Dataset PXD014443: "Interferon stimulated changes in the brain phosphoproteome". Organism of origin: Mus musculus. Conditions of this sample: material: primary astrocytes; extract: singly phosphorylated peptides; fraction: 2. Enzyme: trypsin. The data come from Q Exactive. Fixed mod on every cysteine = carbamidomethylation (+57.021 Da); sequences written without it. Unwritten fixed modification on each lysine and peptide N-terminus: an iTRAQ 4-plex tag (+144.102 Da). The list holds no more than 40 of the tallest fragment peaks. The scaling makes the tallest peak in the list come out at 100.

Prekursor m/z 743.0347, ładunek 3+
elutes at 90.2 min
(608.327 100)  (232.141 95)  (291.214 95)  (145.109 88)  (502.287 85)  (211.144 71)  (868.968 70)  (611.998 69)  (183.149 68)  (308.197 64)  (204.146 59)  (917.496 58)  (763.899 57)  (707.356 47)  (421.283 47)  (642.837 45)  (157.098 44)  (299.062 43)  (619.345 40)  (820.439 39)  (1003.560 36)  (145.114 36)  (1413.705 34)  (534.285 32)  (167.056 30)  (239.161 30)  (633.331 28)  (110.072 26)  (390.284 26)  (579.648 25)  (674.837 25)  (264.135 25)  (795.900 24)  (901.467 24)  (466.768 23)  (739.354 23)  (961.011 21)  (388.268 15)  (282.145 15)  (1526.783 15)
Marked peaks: y1 at 291.214, y2 at 390.284, y8(2+) at 534.285, b1 at 232.141, y8-CH4SO at 1003.560, y8-CH4SO(2+) at 502.287, y11-H3PO4(2+) at 674.837, y12-H3PO4(2+) at 739.354, y13-H3PO4(2+) at 795.900, a1 at 204.146, internal-PPL at 308.197, internal-PPLL at 421.283, intact tag at 145.109
Candidate: SPPLLES(ph)PDASRESM(ox)VK (confidence 90%)
Modifications: phosphorylation on S7 and oxidation on M15 | Molecular formula: C86[13C]6H156N23[15N]2O34PS | Monoisotopic mass: 2226.0847 Da | Matched intensity: 39% | Backbone bonds with an ion: 4 of 16 | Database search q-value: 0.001